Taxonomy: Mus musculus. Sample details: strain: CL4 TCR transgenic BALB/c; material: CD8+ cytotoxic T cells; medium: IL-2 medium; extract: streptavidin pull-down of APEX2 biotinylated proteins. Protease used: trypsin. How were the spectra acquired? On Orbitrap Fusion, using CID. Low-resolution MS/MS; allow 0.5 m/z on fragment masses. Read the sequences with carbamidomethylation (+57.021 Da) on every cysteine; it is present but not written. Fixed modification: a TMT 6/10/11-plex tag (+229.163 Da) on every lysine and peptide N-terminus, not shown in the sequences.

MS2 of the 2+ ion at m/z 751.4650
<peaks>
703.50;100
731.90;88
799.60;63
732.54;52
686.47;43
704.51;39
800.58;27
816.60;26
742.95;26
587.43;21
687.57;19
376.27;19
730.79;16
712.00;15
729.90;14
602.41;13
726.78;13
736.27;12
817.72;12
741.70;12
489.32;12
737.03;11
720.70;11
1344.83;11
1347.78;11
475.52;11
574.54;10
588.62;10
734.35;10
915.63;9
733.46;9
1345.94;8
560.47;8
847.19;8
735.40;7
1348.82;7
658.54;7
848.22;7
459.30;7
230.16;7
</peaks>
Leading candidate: TQQVIPMVK (0.99)
Modifications: only the fixed ones
Theoretical neutral mass: 1500.9104 Da
Intensity explained: 51%
From protein: Granzyme B(G,H) (Gzmb, P04187)
Residues: 85-93
Neutral mass: 1500.915 Da
Fragment matches:
  376.27 y1
  459.30 b2
  475.52 y2
  587.43 b3
  588.62 b3 M+1
  658.54 a4
  686.47 b4
  687.57 b4 M+1
  703.50 y4
  704.51 y4 M+1
  799.60 b5
  800.58 b5 M+1
  816.60 y5
  817.72 y5 M+1
  915.63 y6